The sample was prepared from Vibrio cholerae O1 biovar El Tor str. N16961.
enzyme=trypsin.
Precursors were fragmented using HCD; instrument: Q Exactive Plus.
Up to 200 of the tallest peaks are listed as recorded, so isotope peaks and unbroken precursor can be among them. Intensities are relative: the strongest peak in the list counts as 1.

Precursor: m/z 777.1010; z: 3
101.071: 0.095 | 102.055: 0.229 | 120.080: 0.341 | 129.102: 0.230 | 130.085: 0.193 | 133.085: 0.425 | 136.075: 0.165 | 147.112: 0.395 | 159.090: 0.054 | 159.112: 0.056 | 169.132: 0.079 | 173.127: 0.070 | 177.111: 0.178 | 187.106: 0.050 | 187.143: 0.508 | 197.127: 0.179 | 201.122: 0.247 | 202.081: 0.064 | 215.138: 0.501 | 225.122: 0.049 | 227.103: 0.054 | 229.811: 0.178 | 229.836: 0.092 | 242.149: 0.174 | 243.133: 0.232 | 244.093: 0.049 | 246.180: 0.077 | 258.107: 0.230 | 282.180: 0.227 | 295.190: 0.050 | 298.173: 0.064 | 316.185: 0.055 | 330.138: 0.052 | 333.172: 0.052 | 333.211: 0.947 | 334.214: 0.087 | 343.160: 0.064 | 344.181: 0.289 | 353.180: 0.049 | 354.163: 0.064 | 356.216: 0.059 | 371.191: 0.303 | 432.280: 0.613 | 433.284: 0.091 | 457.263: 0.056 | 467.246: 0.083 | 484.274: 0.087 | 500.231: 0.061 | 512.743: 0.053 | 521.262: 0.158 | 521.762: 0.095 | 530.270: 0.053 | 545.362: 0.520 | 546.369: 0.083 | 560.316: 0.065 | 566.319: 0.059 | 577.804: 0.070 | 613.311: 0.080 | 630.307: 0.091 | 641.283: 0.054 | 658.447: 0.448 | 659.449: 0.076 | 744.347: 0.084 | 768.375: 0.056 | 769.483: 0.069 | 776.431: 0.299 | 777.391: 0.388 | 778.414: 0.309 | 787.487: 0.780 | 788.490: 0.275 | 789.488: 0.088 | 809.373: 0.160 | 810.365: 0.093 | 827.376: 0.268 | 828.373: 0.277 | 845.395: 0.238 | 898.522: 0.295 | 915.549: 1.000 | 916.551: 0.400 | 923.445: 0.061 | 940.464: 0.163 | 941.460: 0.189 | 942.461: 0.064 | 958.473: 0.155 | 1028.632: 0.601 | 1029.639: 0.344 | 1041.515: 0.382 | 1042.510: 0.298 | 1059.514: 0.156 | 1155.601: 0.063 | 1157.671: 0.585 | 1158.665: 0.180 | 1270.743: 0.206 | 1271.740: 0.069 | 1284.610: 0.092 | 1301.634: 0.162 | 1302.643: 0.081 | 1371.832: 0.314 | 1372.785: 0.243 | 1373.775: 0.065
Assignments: imm. Q 101.07 | imm. E 102.06 | y1-H2O 129.10 | y1-NH3 130.09 | y1 147.11 | int SV-CO 159.11 | a2 173.13 | int SV 187.11 | int TI-CO 187.14 | int TI-H2O 197.13 | b2 201.12 | int NS 202.08 | int TI 215.14 | int LE-H2O 225.12 | int IQ 242.15 | int LE 243.13 | int EN 244.09 | y2 246.18 | int QE 258.11 | b3-H2O 282.18 | y3-NH3 316.19 | y3 333.21 | y3 13C 334.21 | int TLE 344.18 | int EIQ-H2O 353.18 | int LEI 356.22 | int EIQ 371.19 | y4 432.28 | y4 13C 433.28 | int ITLE 457.26 | int LEIQ 484.27 | int EIQE 500.23 | y5 545.36 | y5 13C 546.37 | b6 630.31 | y6 658.45 | y6 13C 659.45 | b7 744.35 | y7-H2O 769.48 | y7 787.49 | y7 13C 788.49 | y7 13C2 789.49 | b8-H2O 827.38 | b8-NH3 828.37 | b8 845.40 | y8-NH3 898.52 | y8 915.55 | y8 13C 916.55 | b9-H2O 940.46 | b9-NH3 941.46 | b9-NH3 13C 942.46 | b9 958.47 | y9 1028.63 | y9 13C 1029.64 | b10-H2O 1041.52 | b10-H2O 13C 1042.51 | y10 1157.67 | y10 13C 1158.67 | y11 1270.74 | y11 13C 1271.74
Best hit: LSVNSENTITLEIQELLVSVK
Certainty: 99%
Monoisotopic mass: 2328.2788 Da
Mass error: +1.0 ppm
Explained intensity: 74%
Bonds covered: 16 of 20
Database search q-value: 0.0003
Organism: Vibrio cholerae
Precursor neutral mass: 2328.281 Da